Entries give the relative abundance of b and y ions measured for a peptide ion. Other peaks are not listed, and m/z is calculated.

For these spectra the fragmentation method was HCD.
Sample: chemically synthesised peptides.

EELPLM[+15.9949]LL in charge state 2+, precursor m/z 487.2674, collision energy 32
132.102; 100 <y1> / 245.186; 96 <y2>
259.092; 40 <b2> / 372.177; 37 <b3>
469.229; 30 <b4> / 582.313; 62 <b5>
602.358; 42 <y5>

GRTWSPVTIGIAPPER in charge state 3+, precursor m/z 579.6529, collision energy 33
175.119; 33 <y1> / 249.637; 20 <y4++>
343.174; 17 <b6++> / 392.709; 6 <b7++>
401.214; 11 <y3> / 443.233; 13 <b8++>
498.267; 100 <y4> / 528.285; 11 <b10++>
569.304; 53 <y5> / 588.289; 23 <b5>
682.388; 29 <y6> / 739.410; 84 <y7>
784.410; 30 <b7> / 852.494; 9 <y8>
885.458; 30 <b8> / 953.541; 11 <y9>
1055.563; 38 <b10>

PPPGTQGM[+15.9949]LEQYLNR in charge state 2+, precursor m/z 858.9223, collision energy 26
175.119; 4 <y1> / 195.113; 5 <b2>
289.162; 1 <y2> / 402.246; 3 <y3>
565.309; 2 <y4> / 693.368; 3 <y5>
761.870; 41 <y13++> / 782.350; 1 <b8>
810.396; 100 <y14++> / 822.410; 3 <y6>
935.495; 2 <y7> / 1024.477; 2 <b10>
1139.551; 3 <y9> / 1152.535; 1 <b11>
1267.610; 1 <y10> / 1425.679; 1 <y12>
1522.732; 18 <y13> / 1542.726; 2 <b14>
1619.785; 2 <y14>

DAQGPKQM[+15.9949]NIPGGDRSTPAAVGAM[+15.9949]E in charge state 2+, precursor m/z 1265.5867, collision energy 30
295.096; 20 <y2> / 366.133; 13 <y3>
423.154; 10 <y4> / 522.223; 20 <y5>
593.260; 24 <y6> / 597.299; 19 <b6>
725.358; 36 <b7> / 761.350; 57 <y8>
872.393; 11 <b8> / 885.415; 14 <b17++>
969.460; 19 <b19++> / 986.436; 23 <b9>
1004.979; 40 <b20++> / 1054.513; 93 <b21++>
1080.015; 28 <y21++> / 1083.024; 22 <b22++>
1099.520; 100 <b10> / 1105.531; 42 <y11>
1108.525; 74 <y22++> / 1118.542; 52 <b23++>
1172.555; 16 <y23++> / 1192.060; 34 <b24++>
1208.073; 68 <y24++> / 1431.653; 86 <y15>

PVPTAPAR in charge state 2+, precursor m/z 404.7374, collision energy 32
175.119; 13 <y1> / 197.128; 16 <b2>
306.677; 35 <y6++> / 343.209; 10 <y3>
414.246; 18 <y4> / 515.294; 30 <y5>
612.346; 100 <y6>

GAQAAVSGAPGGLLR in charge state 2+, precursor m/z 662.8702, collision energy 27
129.066; 5 <b2> / 175.119; 4 <y1>
257.124; 20 <b3> / 328.162; 16 <b4>
399.199; 29 <b5> / 498.267; 22 <b6>
585.299; 11 <b7> / 612.383; 42 <y6>
683.420; 12 <y7> / 713.358; 8 <b9>
740.441; 52 <y8> / 827.473; 100 <y9>
926.542; 56 <y10> / 997.579; 26 <y11>
1037.537; 2 <b13> / 1068.616; 18 <y12>

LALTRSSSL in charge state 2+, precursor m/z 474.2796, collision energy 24
132.102; 8 <y1> / 185.128; 62 <b2>
219.134; 10 <y2> / 298.213; 7 <b3>
306.166; 1 <y3> / 321.700; 1 <b6++>
365.216; 1 <b7++> / 382.219; 24 <y7++>
393.198; 1 <y4> / 399.260; 2 <b4>
408.732; 6 <b8++> / 417.738; 3 <y8++>
549.299; 7 <y5> / 555.361; 3 <b5>
642.393; 2 <b6> / 650.347; 38 <y6>
729.425; 10 <b7> / 763.431; 100 <y7>
816.457; 13 <b8> / 834.468; 34 <y8>

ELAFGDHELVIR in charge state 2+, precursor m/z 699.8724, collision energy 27
175.119; 16 <y1> / 243.134; 30 <b2>
288.203; 11 <y2> / 314.171; 27 <b3>
383.732; 9 <y6++> / 387.271; 8 <y3>
441.246; 2 <y7++> / 461.239; 3 <b4>
469.756; 14 <y8++> / 500.355; 10 <y4>
543.291; 76 <y9++> / 578.809; 100 <y10++>
629.398; 13 <y5> / 633.288; 2 <b6>
635.351; 22 <y11++> / 766.457; 27 <y6>
770.347; 4 <b7> / 881.484; 11 <y7>
899.389; 6 <b8> / 938.505; 67 <y8>
1012.473; 5 <b9> / 1085.574; 38 <y9>
1111.542; 7 <b10> / 1156.611; 35 <y10>
1224.626; 6 <b11>

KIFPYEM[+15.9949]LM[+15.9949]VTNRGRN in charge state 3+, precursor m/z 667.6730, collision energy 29
133.061; 14 <y1> / 242.186; 20 <b2>
389.255; 30 <b3> / 612.303; 10 <y10++>
676.824; 5 <y11++> / 750.367; 8 <b12++>
758.356; 15 <y12++> / 806.882; 100 <y13++>
880.416; 90 <y14++> / 936.958; 24 <y15++>

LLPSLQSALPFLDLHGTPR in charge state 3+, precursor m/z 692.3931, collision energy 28
175.119; 7 <y1> / 227.175; 32 <b2>
272.172; 8 <y2> / 340.696; 12 <y6++>
430.241; 14 <y4> / 567.300; 17 <y5>
576.812; 39 <y10++> / 633.354; 24 <y11++>
668.872; 18 <y12++> / 712.388; 55 <y13++>
776.418; 24 <y14++> / 795.411; 11 <y7>
832.960; 18 <y15++> / 876.476; 25 <y16++>
925.002; 100 <y17++> / 1152.616; 51 <y10>

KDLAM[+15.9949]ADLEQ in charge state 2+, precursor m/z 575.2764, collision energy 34
147.076; 41 <y1> / 244.129; 13 <b2>
276.119; 4 <y2> / 288.147; 12 <b5++>
323.665; 4 <b6++> / 357.213; 16 <b3>
381.179; 19 <b7++> / 428.250; 18 <b4>
437.721; 3 <b8++> / 504.230; 1 <y4>
575.267; 27 <y5> / 575.286; 27 <b5>
646.323; 18 <b6> / 761.350; 100 <b7>
874.434; 56 <b8> / 1003.477; 49 <b9>

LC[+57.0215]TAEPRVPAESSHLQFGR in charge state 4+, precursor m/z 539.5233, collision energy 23
274.122; 16 <b2> / 310.679; 1 <y5++>
375.170; 1 <b3> / 379.209; 1 <y3>
410.207; 1 <y11+++> / 464.239; 1 <b8++>
466.241; 2 <y8++> / 507.267; 2 <y4>
512.766; 6 <b9++> / 527.615; 27 <y14+++>
530.762; 2 <y9++> / 550.275; 1 <b15+++>
570.629; 5 <y15+++> / 575.249; 2 <b5>
594.308; 14 <y16+++> / 614.807; 1 <y11++>
620.352; 2 <y5> / 627.990; 100 <y17+++>
681.334; 34 <y18+++> / 699.838; 1 <b13++>

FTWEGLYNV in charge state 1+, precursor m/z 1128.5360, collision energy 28
232.129; 37 <y2> / 395.193; 54 <y3>
435.203; 27 <b3> / 564.245; 31 <b4>
621.267; 62 <b5> / 734.351; 100 <b6>
897.414; 57 <b7>

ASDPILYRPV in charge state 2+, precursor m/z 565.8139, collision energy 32
118.086; 1 <y1> / 159.076; 7 <b2>
215.139; 14 <y2> / 274.103; 8 <b3>
371.156; 10 <b4> / 371.240; 14 <y3>
380.739; 1 <y6++> / 429.266; 65 <y7++>
484.240; 5 <b5> / 486.779; 2 <y8++>
534.303; 57 <y4> / 597.324; 3 <b6>
647.388; 100 <y5> / 760.472; 28 <y6>
857.524; 53 <y7> / 916.489; 3 <b8>
972.551; 7 <y8> / 1059.583; 1 <y9>